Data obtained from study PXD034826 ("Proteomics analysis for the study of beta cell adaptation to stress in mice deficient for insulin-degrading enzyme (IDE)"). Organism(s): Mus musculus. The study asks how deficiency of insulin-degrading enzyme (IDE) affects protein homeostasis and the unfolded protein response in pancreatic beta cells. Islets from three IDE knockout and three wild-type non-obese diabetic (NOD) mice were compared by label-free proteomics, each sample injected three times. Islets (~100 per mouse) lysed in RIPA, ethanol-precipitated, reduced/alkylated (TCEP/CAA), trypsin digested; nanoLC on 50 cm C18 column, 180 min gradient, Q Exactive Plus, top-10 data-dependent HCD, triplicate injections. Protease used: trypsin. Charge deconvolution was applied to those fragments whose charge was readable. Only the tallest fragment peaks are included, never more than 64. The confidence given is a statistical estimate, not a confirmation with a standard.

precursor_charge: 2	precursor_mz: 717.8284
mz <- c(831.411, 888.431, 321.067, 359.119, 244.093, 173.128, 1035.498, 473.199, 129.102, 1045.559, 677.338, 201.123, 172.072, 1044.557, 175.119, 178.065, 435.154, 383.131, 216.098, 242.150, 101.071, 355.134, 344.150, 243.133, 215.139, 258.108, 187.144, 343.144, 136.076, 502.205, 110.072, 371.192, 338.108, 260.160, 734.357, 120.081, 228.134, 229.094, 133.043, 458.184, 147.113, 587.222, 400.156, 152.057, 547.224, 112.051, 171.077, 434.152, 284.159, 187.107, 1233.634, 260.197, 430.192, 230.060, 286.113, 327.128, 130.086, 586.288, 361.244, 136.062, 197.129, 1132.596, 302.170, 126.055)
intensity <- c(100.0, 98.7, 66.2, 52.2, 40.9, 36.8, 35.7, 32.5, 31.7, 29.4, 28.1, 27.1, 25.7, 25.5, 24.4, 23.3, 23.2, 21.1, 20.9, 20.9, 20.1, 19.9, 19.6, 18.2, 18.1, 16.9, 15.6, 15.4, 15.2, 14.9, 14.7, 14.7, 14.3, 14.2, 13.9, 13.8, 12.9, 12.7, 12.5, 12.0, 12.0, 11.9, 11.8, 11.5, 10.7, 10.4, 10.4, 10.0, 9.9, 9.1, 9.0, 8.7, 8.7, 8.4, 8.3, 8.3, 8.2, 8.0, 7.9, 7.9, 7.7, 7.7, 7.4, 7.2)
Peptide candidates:
- [Carbamidomethyl]-GGGGNFGPGPGSNFR (60%)
Annotation:
175.119	y1
677.338	y6
734.357	y7
831.411	y8
888.431	y9
1035.498	y10
172.072	b2
229.094	b3
286.113	b4
400.156	b5
547.224	b6
383.131	b5-NH3
587.222	b7-NH3
120.081	immonium F